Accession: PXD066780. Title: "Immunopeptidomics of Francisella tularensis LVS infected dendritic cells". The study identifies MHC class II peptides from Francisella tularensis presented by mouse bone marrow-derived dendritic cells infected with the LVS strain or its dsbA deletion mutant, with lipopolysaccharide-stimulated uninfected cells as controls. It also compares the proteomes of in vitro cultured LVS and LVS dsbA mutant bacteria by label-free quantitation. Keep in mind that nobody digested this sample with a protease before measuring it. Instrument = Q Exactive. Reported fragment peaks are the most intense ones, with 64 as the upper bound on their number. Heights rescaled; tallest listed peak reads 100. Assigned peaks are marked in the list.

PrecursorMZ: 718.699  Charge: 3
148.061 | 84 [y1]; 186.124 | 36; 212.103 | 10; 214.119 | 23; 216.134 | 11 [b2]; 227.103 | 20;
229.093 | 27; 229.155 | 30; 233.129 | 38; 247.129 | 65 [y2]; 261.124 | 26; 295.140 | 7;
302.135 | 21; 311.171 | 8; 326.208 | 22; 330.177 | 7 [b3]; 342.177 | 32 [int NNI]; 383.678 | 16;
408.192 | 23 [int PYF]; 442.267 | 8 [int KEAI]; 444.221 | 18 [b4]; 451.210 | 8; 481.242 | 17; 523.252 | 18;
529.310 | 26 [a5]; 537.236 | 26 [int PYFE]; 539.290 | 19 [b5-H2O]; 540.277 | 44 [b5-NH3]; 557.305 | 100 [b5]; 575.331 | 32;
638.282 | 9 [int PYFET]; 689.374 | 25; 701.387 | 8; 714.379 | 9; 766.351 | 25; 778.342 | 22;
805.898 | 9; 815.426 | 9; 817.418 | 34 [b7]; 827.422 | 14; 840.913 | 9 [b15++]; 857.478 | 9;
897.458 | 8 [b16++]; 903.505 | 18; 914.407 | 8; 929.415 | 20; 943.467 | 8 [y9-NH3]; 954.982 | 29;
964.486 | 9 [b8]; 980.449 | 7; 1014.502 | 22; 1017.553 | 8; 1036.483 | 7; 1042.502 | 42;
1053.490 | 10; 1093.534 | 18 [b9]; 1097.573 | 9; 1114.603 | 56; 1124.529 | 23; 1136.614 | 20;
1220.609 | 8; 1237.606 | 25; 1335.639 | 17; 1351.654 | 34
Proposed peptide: SKNNIPYFETSAKEAINVE
Confidence: 99%
Mods: none
Molecular formula: C95H148N24O33
Monoisotopic mass: 2153.0641 Da
Taxon: Mus musculus
Neutral mass: 2153.075 Da
Stretches of unproven order: S1-K2, P6-Y7, T10-A15